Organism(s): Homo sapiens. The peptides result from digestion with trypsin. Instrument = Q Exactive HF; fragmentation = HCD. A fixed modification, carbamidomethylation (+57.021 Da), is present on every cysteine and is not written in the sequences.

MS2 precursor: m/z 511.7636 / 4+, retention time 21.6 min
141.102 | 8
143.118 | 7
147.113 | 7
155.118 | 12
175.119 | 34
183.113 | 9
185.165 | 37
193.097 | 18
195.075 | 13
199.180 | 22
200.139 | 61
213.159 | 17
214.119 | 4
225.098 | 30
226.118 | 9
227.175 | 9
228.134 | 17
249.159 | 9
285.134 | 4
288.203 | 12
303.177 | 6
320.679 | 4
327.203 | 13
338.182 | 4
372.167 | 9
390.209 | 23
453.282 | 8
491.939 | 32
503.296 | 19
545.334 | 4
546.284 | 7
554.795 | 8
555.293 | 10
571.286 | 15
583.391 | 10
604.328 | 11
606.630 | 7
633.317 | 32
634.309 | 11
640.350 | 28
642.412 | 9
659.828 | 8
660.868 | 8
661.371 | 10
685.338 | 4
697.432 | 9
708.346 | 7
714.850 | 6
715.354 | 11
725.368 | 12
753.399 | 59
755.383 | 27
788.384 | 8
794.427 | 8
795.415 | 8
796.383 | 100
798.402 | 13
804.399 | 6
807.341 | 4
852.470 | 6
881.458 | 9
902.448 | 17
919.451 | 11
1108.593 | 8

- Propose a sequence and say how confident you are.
  LLSHFQSSNKFDHLTNR (confident)

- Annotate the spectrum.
  - y1, 175.119
- a2, 199.180
- y5 3+, 214.119
- b2, 227.175
- y5 2+, 320.679
- int. LSH, 338.182
- int. SHF, 372.167
- y3, 390.209
- y4, 503.296
- y15 3+, 606.630
- y5, 640.350
- y11 2+, 659.828
- y12-H2O 2+, 714.850
- y12-H2O 2+ iso1, 715.354
- y6, 755.383
- y13-H2O 2+, 788.384
- b7-H2O, 795.415
- y7, 902.448